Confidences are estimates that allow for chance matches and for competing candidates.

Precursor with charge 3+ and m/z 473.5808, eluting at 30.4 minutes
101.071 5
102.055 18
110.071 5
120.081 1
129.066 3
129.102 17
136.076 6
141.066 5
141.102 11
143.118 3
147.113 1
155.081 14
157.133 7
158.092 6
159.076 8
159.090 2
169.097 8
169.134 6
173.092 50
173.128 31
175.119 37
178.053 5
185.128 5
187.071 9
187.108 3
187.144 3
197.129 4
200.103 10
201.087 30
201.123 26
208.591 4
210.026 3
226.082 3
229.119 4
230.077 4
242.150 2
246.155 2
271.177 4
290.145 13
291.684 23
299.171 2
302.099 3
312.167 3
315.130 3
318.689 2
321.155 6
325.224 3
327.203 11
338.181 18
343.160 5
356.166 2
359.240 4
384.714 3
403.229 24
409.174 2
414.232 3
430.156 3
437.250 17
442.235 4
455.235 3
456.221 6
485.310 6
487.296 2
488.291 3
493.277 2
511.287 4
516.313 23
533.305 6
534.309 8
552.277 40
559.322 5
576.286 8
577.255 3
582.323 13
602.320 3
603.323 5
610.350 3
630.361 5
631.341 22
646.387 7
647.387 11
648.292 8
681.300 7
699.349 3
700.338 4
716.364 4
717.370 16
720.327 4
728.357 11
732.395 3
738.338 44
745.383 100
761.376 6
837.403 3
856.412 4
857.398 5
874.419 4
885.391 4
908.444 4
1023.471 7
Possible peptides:
1. APVKDAVGEDVYR [very high]
PTMs: none; Chemical formula: C62H99N17O21; Calculated mass: 1417.7201 Da; Mass error: +0.3 ppm; Intensity explained: 28%; Bond coverage: 10 of 12; Species: Amycolatopsis mediterranei
Explained peaks: [(102.055, "imm. E"), (136.076, "imm. Y"), (141.102, "a2"), (158.092, "y1-NH3"), (169.097, "b2"), (175.119, "y1"), (302.099, "int. GED"), (321.155, "y2-NH3"), (325.224, "int. PVK"), (338.181, "y2"), (343.160, "int. DAVG"), (414.232, "int. VKDA"), (437.250, "y3"), (493.277, "b5-H2O"), (511.287, "b5"), (552.277, "y4"), (576.286, "y10²⁺"), (582.323, "b6"), (720.327, "y6-H2O"), (738.338, "y6"), (837.403, "y7"), (908.444, "y8"), (1023.471, "y9")]
Likely also present: AENDLLDR, charge 2, m/z 473.24; its peaks: b2 201.087, y2 290.145, b3 315.130, y3 403.229, b4 430.156, y4 516.313, y5 631.341, y6 745.383, y7 874.419

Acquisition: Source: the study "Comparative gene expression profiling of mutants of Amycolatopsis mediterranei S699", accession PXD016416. The sample was sourced from Amycolatopsis mediterranei S699. The sample: material: cells. The proteins underwent trypsin digestion. Data were collected on Q Exactive.